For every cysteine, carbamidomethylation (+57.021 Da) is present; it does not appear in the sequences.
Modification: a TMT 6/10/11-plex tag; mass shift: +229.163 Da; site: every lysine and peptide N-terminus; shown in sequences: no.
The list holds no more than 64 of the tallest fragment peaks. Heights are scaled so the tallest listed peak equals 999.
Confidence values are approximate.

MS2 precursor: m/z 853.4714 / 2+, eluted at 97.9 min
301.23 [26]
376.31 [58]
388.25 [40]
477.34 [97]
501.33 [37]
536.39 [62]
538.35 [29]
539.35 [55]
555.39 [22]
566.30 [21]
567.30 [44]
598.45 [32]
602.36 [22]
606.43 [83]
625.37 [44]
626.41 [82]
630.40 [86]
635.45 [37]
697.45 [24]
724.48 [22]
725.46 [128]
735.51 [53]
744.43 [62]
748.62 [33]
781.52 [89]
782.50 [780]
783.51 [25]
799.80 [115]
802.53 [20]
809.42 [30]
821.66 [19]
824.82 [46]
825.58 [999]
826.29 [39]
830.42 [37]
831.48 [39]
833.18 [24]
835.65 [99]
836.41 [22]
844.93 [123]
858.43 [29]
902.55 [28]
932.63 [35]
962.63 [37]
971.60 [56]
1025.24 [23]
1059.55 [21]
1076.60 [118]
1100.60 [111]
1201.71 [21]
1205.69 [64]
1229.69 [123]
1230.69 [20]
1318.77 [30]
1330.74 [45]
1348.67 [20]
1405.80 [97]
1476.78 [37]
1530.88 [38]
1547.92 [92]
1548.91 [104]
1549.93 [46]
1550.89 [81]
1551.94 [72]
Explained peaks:
* 1229.69 = b9
* 1076.60 = y7
* 1100.60 = b8
* 1405.80 = y10
* 477.34 = y2
* 630.40 = b4
* 606.43 = y3
* 1205.69 = y8
* 744.43 = b5
* 376.31 = y1
* 971.60 = b7
* 735.51 = y4
* 1330.74 = b10
* 388.25 = b2
* 831.48 = y5-17
* 962.63 = y6
* 501.33 = b3
* 1318.77 = y9
* 858.43 = b6
* 301.23 = b1
* 602.36 = a4
* 1201.71 = a9
* 1059.55 = y7-17
* 1230.69 = b9+i
Shortlist:
* ASLENNLEETK	99%
Modifications: only the fixed ones; Formula: C67[13C]8H126N16[15N]2O26; Monoisotopic mass: 1704.9300 Da; Cleavages seen: 10 of 10; Precursor neutral mass: 1704.928 Da; Stretches of unproven order: none

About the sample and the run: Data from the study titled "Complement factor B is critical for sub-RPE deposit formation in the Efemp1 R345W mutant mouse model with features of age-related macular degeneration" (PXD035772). The sample comes from Mus musculus. Digestion of the proteins employed trypsin. MS instrument: Orbitrap Fusion Lumos | fragmentation: CID. Expect fragment mass errors of up to 0.5 m/z.